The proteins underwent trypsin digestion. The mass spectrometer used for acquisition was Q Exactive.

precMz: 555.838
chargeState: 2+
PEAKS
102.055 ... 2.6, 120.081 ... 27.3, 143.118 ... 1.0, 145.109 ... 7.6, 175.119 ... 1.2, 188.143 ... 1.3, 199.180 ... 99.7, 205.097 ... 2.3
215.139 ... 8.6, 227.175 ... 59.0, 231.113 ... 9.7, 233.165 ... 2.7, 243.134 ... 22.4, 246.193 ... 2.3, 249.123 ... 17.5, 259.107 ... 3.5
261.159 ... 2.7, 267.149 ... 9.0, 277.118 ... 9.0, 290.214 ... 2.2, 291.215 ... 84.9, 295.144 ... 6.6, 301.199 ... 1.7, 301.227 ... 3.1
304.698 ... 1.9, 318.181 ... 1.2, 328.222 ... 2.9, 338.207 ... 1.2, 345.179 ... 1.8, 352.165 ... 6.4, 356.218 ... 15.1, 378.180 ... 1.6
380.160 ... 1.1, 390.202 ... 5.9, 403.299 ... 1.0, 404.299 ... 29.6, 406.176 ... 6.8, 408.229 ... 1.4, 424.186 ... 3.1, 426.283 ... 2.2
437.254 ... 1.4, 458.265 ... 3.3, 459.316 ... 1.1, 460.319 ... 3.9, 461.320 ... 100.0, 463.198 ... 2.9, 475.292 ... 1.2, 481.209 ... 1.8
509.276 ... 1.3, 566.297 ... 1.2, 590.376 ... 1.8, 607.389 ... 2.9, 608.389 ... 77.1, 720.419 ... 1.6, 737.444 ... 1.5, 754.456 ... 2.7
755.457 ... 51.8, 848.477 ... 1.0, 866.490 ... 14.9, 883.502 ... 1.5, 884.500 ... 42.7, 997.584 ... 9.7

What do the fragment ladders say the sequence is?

In neutral form, the 2+ precursor at m/z 555.838 has a mass of 1109.661 Da.

For the y series, read from the C-terminus and start from water plus a proton (19.018):
y1 291.215: +272.197 = K(+144.10)
y2 404.299: +113.084 = L/I
y3 461.320: +57.021 = G
y4 608.389: +147.069 = F
y5 755.457: +147.068 = F
y6 884.500: +129.043 = E
y7 997.584: +113.084 = L/I
Gap between the last y ion and the whole peptide (MH+): 113.08 = L/I

With a proton (1.007) as the starting point, the b ladder from the N-terminus reads:
b2 227.175: +226.168 = maybe L/I + L/I
b3 356.218: +129.043 = E

Result: ILEFFGLK(+144.10), 1109.661 Da (calculated). The masses do not tell L from I, so that choice is not read from the ladders.

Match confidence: high
Peak identities:
m/z 102.055: immonium E
m/z 120.081: immonium F
m/z 145.109: intact tag
m/z 199.180: a2
m/z 205.097: internal FG
m/z 215.139: internal LE-CO
m/z 227.175: b2
m/z 243.134: internal LE
m/z 249.123: internal EF-CO
m/z 259.107: internal EF-H2O
m/z 267.149: internal FF-CO
m/z 277.118: internal EF
m/z 291.215: y1
m/z 295.144: internal FF
m/z 304.698: y4²⁺
m/z 318.181: internal FGL
m/z 328.222: a3
m/z 338.207: b3-H2O
m/z 352.165: internal FFG
m/z 356.218: b3
m/z 390.202: internal LEF
m/z 404.299: y2
m/z 406.176: internal EFF-H2O
m/z 424.186: internal EFF
m/z 461.320: y3
m/z 481.209: internal EFFG
m/z 590.376: y4-H2O
m/z 608.389: y4
m/z 755.457: y5
m/z 866.490: y6-H2O
m/z 884.500: y6
m/z 997.584: y7